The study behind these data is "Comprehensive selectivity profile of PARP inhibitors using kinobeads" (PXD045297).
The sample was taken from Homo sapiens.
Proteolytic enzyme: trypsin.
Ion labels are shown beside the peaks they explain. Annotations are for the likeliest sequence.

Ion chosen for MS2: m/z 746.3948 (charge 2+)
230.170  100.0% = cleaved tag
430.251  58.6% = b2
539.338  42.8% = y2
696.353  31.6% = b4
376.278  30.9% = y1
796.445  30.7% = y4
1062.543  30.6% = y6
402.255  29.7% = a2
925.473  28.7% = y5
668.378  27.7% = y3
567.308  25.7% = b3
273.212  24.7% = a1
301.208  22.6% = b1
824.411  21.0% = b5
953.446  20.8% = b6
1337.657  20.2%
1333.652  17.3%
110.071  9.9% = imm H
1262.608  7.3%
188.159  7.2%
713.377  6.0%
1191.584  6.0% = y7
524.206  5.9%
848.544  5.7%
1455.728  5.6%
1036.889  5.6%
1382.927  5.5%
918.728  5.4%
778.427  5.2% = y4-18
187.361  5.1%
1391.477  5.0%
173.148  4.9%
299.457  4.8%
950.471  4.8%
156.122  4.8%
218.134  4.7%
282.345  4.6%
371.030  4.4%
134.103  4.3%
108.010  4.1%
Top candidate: (+229.16)-AEHEQEYK(+229.16) [99%]
PTMs: a TMT 6/10/11-plex tag on the N-terminus and a TMT 6/10/11-plex tag on K8
Chemical formula: C60[13C]8H104N14[15N]2O21
Share of listed intensity explained: 79%
Bond coverage: 7 of 7
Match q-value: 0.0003
From protein: Isoform 2 of TRAF2 and NCK-interacting protein kinase (TNIK, Q9UKE5-2)
Taxon: Homo sapiens